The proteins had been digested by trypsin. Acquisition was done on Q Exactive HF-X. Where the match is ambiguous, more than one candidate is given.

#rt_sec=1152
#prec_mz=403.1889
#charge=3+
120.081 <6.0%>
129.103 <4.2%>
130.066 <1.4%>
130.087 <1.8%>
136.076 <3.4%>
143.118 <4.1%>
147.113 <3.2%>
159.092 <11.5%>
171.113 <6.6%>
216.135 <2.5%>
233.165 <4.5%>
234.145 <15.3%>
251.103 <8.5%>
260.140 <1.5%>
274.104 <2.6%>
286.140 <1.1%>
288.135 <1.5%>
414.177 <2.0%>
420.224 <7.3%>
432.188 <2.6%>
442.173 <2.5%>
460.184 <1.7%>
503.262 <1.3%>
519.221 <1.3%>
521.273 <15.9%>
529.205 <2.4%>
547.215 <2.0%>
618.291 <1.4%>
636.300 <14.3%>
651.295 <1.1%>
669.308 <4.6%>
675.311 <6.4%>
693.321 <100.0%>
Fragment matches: 521.273: y4, 234.145: y2, 159.092: W immonium, 420.224: y3, 129.103: y1-18, 147.113: y1, 216.135: y2-18, 130.087: y1-17, 503.262: y4-18
Possible sequences:
1. LHSDM(ox)STWSK 0.30
2. DYFIATC(cys)KK 0.15
3. none of these 0.55